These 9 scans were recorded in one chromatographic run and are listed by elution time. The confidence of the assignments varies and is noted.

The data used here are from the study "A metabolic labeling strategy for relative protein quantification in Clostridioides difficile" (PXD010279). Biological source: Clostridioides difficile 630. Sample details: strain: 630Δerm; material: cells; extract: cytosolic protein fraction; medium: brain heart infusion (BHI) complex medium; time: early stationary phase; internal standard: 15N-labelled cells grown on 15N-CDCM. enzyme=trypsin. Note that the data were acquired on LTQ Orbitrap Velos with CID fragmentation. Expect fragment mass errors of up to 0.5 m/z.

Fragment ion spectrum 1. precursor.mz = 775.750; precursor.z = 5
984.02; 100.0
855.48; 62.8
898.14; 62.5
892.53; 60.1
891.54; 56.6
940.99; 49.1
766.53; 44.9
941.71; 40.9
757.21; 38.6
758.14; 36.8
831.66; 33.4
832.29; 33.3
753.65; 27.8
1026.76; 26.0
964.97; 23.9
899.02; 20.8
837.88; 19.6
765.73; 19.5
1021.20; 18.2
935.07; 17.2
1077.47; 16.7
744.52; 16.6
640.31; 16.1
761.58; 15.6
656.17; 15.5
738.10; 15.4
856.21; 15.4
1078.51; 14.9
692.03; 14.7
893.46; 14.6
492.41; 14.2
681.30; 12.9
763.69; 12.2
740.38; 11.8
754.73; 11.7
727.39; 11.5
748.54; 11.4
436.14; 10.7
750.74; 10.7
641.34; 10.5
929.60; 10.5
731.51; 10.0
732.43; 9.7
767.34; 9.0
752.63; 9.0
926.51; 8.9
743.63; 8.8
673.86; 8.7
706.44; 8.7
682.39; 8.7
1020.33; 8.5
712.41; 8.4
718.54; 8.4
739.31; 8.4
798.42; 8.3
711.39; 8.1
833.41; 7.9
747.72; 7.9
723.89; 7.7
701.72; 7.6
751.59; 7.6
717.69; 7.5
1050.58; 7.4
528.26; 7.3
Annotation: 831.66 -> y22^3+, 855.48 -> y23^3+ +A, 940.99 -> y25^3+ +EQ, 528.26 -> b5, 727.39 -> b7 +QA, 798.42 -> b8 +A, 926.51 -> b9 +Q
ID: AAQEQQAAQGAEQAQDNGPKDDNVVDADFKEVDEDK picked at isotope +1
Posterior probability: 25%
Competing matches: AAQEQQAAQGAEQAQDN[+0.9840]GPKDDNVVDADFKEVDEDK, 20%; AAQEQQAAQGAEQAQDNGPKDDN[+0.9840]VVDADFKEVDEDK, 10%

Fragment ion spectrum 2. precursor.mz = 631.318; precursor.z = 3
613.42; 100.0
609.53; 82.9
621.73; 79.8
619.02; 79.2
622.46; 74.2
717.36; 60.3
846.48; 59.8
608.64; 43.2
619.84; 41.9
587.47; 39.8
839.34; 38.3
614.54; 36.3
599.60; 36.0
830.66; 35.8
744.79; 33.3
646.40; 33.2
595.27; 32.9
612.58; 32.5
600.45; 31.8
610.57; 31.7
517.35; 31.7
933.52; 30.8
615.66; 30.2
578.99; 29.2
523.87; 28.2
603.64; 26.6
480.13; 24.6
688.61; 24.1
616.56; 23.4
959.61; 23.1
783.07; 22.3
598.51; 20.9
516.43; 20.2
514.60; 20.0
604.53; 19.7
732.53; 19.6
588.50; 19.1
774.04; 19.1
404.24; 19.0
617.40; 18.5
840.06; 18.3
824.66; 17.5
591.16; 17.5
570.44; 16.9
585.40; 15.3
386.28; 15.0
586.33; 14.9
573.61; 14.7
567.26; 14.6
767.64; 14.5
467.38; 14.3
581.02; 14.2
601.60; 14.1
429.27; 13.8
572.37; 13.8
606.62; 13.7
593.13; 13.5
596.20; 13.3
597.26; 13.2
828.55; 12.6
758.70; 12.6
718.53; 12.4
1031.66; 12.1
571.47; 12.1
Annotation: 404.24 -> y3 +EQK, 517.35 -> y4 +I, 646.40 -> y5 +E, 717.36 -> y6 +A, 933.52 -> y8 +SE, 467.38 -> y8^2+, 732.53 -> y13^2+, 783.07 -> y14^2+ +T, 839.34 -> y15^2+ +I, 429.27 -> b4, 516.43 -> b5 +S, 959.61 -> b9, 688.61 -> b13^2+, 744.79 -> b14^2+ +I, 386.28 -> y3-H2O, 523.87 -> y9^2+ or b10^2+, 846.48 -> y7 or b8, 718.53 -> y6 iso1
ID: ITITSNTN[+0.9840]LSEAEIEQK
Posterior probability: 65%
Competing matches: ITITSN[+0.9840]TNLSEAEIEQK, 30%
The fragments leave the site open.

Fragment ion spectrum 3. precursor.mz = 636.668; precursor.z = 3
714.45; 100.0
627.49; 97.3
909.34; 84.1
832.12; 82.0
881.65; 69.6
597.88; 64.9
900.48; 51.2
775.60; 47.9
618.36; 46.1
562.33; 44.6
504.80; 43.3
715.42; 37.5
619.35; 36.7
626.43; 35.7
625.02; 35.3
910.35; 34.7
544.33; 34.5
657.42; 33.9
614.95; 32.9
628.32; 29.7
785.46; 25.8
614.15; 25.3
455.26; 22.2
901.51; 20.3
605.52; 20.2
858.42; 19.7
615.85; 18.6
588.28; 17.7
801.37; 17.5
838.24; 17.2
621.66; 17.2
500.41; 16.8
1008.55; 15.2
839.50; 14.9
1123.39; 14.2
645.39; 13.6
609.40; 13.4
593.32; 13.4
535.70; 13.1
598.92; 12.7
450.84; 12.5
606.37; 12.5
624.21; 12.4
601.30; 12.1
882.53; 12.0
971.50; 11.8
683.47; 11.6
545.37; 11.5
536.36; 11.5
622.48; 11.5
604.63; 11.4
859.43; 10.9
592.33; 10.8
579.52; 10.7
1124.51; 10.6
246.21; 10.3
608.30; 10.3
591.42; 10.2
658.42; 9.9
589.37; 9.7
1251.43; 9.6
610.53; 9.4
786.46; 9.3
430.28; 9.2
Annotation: no ion series assigned
ID: none found

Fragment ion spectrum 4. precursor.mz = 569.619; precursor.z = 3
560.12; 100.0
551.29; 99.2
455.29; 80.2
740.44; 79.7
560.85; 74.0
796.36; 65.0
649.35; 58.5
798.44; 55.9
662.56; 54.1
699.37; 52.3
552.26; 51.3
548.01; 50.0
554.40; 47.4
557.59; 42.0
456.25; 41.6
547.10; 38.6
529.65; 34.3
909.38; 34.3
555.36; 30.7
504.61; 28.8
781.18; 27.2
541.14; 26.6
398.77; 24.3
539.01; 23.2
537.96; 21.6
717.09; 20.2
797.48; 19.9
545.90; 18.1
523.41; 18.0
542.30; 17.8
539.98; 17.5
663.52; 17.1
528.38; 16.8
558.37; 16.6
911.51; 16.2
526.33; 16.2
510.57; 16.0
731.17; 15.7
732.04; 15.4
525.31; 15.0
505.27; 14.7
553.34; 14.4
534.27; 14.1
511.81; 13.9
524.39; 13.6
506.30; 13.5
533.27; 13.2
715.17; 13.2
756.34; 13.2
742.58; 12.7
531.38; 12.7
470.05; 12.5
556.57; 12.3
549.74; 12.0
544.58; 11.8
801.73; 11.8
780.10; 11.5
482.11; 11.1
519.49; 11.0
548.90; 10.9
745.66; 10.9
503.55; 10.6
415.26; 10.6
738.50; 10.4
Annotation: 649.35 -> y5, 796.36 -> y6 +M[+15.9949], 909.38 -> y7 +L, 455.29 -> y7^2+, 554.40 -> y9^2+ +VV, 740.44 -> y12^2+ +NEE, 699.37 -> b6, 798.44 -> b7 +V, 911.51 -> b8 +L, 529.65 -> b9^2+ +M[+15.9949], 717.09 -> b12^2+ +GW[+31.9898]V, 781.18 -> b13^2+ +Q, 797.48 -> y6 iso1
ID: NINEEVVLM[+15.9949]GW[+31.9898]VQK
Posterior probability: 35%

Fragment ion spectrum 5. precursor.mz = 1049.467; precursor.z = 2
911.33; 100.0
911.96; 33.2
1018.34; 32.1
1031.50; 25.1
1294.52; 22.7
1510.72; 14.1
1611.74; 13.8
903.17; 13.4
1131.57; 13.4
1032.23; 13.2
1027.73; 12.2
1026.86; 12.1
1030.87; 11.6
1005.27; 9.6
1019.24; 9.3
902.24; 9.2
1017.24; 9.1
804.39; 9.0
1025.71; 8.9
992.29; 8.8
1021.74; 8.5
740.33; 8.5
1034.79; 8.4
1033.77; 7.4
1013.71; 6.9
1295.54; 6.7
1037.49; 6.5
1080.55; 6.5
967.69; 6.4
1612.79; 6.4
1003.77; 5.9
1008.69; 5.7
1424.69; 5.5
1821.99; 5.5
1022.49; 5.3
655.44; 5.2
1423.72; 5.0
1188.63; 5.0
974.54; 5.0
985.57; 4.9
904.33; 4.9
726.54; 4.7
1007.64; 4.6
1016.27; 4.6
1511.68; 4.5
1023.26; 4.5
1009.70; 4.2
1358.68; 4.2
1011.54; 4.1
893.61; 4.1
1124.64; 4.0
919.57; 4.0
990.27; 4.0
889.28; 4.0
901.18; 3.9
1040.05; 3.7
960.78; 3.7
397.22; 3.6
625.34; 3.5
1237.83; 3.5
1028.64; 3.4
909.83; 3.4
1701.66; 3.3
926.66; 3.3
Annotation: 397.22 -> y3 +M[+31.9898]SK, 625.34 -> y5 +EV, 740.33 -> y6 +D, 903.17 -> y7 +Y, 1018.34 -> y8 +D, 1131.57 -> y9 +L, 1294.52 -> y10 +Y, 1423.72 -> y11 +E, 1510.72 -> y12 +S, 1611.74 -> y13 +T, 1821.99 -> y15 +PI, 911.33 -> y15^2+, 804.39 -> b7, 1080.55 -> b9 +YL, 1358.68 -> b11 +DY, 1701.66 -> b14 +DEV, 904.33 -> y7 iso1, 1019.24 -> y8 iso1, 1295.54 -> y10 iso1, 1424.69 -> y11 iso1, 1511.68 -> y12 iso1, 1612.79 -> y13 iso1
ID: FEPITSEYLDYDEVM[+31.9898]SK
Posterior probability: 90%

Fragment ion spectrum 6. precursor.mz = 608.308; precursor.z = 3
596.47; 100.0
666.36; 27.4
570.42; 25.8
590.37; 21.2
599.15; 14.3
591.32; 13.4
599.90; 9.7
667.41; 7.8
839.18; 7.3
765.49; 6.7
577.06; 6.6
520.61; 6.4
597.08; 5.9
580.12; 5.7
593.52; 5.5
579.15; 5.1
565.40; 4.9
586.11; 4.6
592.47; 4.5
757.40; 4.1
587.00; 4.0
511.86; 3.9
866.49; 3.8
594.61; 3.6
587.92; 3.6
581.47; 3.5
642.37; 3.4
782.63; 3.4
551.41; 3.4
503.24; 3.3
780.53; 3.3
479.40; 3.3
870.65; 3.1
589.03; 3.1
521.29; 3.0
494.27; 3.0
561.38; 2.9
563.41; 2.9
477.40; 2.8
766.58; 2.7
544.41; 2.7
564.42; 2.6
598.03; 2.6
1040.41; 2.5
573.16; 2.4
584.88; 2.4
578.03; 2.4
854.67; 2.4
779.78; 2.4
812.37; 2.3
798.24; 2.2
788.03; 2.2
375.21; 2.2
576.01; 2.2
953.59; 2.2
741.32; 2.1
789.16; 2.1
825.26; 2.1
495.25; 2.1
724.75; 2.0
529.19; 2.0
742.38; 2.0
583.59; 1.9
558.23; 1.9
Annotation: 375.21 -> y3 +DIK, 503.24 -> y4 +Q, 666.36 -> y5 +Y, 765.49 -> y6 +V, 866.49 -> y7 +T, 953.59 -> y8 +S, 529.19 -> b5, 642.37 -> b6 +I, 757.40 -> b7 +D, 570.42 -> b11-H2O^2+, 667.41 -> y5 iso1, 766.58 -> y6 iso1
ID: IDQN[+0.9840]GIDLSTVYQDIK
Posterior probability: 85%
Competing matches: IDQ[+0.9840]NGIDLSTVYQDIK, 5%
The fragments leave the site open.

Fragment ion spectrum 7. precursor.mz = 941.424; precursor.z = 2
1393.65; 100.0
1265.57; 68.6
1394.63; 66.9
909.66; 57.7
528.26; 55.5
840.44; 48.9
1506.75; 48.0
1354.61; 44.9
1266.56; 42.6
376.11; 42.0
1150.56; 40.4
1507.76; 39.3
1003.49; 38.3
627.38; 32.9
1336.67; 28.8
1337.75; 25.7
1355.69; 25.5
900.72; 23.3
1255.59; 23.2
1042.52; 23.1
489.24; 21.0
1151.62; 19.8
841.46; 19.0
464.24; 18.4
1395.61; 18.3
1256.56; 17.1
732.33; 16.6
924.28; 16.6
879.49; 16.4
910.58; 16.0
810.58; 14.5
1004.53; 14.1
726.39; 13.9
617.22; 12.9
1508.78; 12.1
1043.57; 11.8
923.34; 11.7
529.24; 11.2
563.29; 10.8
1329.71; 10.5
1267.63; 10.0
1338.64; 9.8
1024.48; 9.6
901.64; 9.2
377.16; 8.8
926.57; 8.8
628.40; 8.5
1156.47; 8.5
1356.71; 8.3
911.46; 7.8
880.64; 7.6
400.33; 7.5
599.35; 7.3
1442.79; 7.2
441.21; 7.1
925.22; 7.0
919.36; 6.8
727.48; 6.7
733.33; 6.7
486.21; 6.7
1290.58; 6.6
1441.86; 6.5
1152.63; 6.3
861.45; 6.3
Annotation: 441.21 -> y3 +M[+31.9898]MK, 528.26 -> y4 +S, 627.38 -> y5 +V, 726.39 -> y6 +V, 840.44 -> y7 +N, 1003.49 -> y8 +Y, 1150.56 -> y9 +F, 1265.57 -> y10 +D, 1336.67 -> y11 +A, 1393.65 -> y12 +G, 1506.75 -> y13 +L, 810.58 -> y14^2+ +I, 376.11 -> b3 +M[+15.9949]DI, 489.24 -> b4 +L, 617.22 -> b6 +GA, 732.33 -> b7 +D, 879.49 -> b8 +F, 1042.52 -> b9 +Y, 1156.47 -> b10 +N, 1255.59 -> b11 +V, 1354.61 -> b12 +V, 1441.86 -> b13 +S, 599.35 -> b6-H2O, 861.45 -> b8-H2O, 1024.48 -> b9-H2O, 377.16 -> b3 iso1, 529.24 -> y4 iso1, 628.40 -> y5 iso1, 727.48 -> y6 iso1, 733.33 -> b7 iso1, 841.46 -> y7 iso1, 880.64 -> b8 iso1, 1004.53 -> y8 iso1, 1043.57 -> b9 iso1, 1151.62 -> y9 iso1, 1256.56 -> b11 iso1, 1266.56 -> y10 iso1, 1337.75 -> y11 iso1, 1355.69 -> b12 iso1, 1394.63 -> y12 iso1, 1442.79 -> b13 iso1, 1507.76 -> y13 iso1
ID: M[+15.9949]DILGADFYNVVSM[+31.9898]MK
Posterior probability: 50%
Competing matches: M[+15.9949]DILGADFYNVVSMM[+31.9898]K, 40%
The fragments leave the site open.

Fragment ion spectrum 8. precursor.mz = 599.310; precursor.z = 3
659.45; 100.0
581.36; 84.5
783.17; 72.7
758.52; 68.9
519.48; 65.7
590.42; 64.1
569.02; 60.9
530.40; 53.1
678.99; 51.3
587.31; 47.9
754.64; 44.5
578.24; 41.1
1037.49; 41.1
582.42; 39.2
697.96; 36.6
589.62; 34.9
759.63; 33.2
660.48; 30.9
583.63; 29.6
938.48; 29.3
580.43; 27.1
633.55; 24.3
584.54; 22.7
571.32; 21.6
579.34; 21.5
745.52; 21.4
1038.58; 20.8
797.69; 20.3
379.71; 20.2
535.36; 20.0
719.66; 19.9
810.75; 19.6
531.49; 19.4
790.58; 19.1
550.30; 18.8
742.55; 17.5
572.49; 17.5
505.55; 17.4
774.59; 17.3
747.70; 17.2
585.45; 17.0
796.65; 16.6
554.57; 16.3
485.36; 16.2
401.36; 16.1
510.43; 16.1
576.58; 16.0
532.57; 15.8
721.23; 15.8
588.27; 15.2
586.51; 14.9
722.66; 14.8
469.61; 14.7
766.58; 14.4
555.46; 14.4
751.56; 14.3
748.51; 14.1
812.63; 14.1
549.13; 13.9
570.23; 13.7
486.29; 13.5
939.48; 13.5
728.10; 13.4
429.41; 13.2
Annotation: 401.36 -> y3 +IIR, 530.40 -> y4 +E, 659.45 -> y5 +E, 758.52 -> y6 +V, 429.41 -> y7^2+ +V, 783.17 -> y13^2+, 938.48 -> b8, 1037.49 -> b9 +V, 519.48 -> b9^2+, 569.02 -> b10^2+ +V, 633.55 -> b11^2+ +E, 697.96 -> b12^2+ +E, 754.64 -> b13^2+ +I, 510.43 -> b9-H2O^2+, 745.52 -> b13-H2O^2+, 531.49 -> y4 iso1, 660.48 -> y5 iso1, 759.63 -> y6 iso1, 939.48 -> b8 iso1, 1038.58 -> b9 iso1
ID: TEEEKYSAVVEEIIR picked at isotope +1
Posterior probability: 99%

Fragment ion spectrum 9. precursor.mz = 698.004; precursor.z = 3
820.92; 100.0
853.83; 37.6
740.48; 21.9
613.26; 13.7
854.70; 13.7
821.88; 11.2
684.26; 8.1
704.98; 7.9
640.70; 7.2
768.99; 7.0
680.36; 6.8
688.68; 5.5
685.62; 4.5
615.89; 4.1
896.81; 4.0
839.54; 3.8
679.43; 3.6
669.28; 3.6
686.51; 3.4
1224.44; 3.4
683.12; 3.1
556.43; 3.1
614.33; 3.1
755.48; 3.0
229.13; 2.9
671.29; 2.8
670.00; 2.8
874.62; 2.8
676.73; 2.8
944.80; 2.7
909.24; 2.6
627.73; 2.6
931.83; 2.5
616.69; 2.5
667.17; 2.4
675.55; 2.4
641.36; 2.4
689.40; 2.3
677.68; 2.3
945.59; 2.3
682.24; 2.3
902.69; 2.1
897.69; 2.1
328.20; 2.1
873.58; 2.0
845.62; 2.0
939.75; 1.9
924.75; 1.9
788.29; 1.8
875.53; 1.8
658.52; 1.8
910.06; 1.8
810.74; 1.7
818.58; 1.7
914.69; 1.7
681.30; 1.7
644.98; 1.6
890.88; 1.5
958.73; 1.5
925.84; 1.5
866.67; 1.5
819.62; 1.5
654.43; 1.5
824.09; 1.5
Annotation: 556.43 -> y6, 613.26 -> y7 +G, 684.26 -> y8 +A, 755.48 -> y9 +A, 679.43 -> b7, 1224.44 -> b12, 669.28 -> b13^2+ +L, 704.98 -> b14^2+ +A, 740.48 -> b15^2+ +A, 768.99 -> b16^2+ +G, 328.20 -> y4-H2O, 614.33 -> y7 iso1
ID: DGYGNN[+0.9840]GM[+15.9949]LVDALAAGPLAAGK
Posterior probability: 75%
Competing matches: DGYGN[+0.9840]NGM[+15.9949]LVDALAAGPLAAGK, 15%
The fragments leave the site open.